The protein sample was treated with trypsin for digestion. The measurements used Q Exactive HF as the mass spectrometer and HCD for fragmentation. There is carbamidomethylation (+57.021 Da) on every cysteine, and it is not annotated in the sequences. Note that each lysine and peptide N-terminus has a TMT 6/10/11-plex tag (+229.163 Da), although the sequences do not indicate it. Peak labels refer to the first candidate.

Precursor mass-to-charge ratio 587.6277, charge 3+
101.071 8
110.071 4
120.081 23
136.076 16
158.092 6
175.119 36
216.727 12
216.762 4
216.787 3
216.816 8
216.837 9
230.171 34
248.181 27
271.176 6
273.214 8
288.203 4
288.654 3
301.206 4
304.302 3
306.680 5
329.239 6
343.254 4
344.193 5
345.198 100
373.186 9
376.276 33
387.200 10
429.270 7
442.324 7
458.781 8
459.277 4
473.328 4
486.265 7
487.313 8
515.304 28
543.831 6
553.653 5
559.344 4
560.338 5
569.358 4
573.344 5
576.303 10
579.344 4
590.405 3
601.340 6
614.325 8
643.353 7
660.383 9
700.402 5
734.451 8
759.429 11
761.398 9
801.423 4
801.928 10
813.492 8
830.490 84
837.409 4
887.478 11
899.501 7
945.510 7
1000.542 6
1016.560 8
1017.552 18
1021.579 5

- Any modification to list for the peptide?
  Yes, oxidation on M3.

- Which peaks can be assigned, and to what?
  y1 +R = 175.119; y3 +PD = 387.200; y4 +V = 486.265; y5 +Q = 614.325; y6 +F = 761.398; b2 +QA = 429.270; b3 +M(+15.99) = 576.303; b5 +FN = 837.409; y1-NH3 = 158.092; Q immonium = 101.071; F immonium = 120.081; Y immonium = 136.076; whole tag = 230.171

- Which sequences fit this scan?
  QAM(+15.99)FNYFQVPDR [98%]

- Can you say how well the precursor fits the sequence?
  Theory gives m/z 587.6258; the error is then +3.3 ppm.

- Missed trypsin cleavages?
  No.

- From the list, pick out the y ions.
  y1, y3, y4, y5 and y6.